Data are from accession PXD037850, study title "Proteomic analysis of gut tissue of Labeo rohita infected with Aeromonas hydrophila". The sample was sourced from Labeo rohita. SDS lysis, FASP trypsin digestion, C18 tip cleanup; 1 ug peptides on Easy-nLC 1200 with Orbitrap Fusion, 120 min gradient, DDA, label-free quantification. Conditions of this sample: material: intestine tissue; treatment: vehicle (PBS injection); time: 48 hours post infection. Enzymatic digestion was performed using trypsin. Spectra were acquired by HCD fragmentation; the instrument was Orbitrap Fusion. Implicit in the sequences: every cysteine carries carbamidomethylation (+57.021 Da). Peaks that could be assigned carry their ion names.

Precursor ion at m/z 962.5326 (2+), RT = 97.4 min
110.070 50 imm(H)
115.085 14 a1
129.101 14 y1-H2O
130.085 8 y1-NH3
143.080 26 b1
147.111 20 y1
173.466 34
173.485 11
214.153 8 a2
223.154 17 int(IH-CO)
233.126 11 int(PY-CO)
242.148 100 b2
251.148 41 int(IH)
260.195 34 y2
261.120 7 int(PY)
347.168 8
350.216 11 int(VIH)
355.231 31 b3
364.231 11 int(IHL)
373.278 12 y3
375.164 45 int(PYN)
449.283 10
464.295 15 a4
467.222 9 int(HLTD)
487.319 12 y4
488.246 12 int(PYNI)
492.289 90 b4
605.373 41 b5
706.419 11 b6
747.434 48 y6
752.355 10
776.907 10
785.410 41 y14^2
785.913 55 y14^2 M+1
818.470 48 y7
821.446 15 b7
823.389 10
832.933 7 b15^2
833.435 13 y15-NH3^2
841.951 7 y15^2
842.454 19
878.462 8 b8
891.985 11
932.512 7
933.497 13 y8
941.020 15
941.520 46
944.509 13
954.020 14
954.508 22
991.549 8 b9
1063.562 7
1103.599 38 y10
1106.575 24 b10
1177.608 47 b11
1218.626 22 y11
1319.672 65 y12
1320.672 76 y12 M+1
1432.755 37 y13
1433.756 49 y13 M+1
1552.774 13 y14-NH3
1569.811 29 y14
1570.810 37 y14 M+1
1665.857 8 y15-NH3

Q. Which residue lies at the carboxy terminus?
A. K = lysine.

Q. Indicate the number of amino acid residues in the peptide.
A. Residues: 17.

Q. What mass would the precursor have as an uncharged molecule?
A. The value is 1923.051 Da, the product of (m/z − 1.00728) and 2.

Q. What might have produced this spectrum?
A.
1) (+43.01)-VVIHLTDGLDAPYNILK 90%